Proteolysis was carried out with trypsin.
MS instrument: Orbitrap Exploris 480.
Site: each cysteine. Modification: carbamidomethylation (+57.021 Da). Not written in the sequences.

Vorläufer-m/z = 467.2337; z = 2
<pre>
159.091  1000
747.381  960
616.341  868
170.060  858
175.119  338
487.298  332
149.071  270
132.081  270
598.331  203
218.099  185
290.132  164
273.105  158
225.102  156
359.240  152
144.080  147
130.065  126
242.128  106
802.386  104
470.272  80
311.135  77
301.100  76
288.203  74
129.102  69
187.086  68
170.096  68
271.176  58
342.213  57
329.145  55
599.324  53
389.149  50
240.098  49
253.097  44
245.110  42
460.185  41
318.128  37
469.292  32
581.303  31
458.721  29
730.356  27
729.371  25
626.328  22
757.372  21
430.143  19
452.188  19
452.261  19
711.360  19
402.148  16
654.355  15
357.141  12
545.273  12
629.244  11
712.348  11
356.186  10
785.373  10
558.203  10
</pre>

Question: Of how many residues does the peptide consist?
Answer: The peptide has 7 residues.

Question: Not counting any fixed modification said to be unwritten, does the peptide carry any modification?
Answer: None.

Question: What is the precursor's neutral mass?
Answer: 932.453 Da = 2 × (m/z − 1.00728).

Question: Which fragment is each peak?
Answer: immonium W at 159.091, y6 at 747.381, y5 at 616.341, y1 at 175.119, y4 at 487.298, y5-H2O at 598.331, a2 at 290.132, y3 at 359.240, y4-NH3 at 470.272, EQA-H2O internal at 311.135, y2 at 288.203, y2-NH3 at 271.176, y3-NH3 at 342.213, EQA internal at 329.145, MEQ internal at 389.149, MEQA internal at 460.185, b2 at 318.128, parent-NH3^2 at 458.721, y6-NH3 at 730.356, y6-H2O at 729.371, b5-NH3 at 629.244, b4-NH3 at 558.203

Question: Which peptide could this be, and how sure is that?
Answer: WMEQALR 99%

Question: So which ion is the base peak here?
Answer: The identity of the m/z 159.091 peak is immonium W: the immonium ion of tryptophan.

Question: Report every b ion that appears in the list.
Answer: b2.

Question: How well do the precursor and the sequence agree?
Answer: Calc. m/z 467.2342, error -1.0 ppm.

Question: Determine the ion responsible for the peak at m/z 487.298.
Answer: m/z 487.298 is labelled y4, which refers to the last 4 residues (QALR), charge 1+.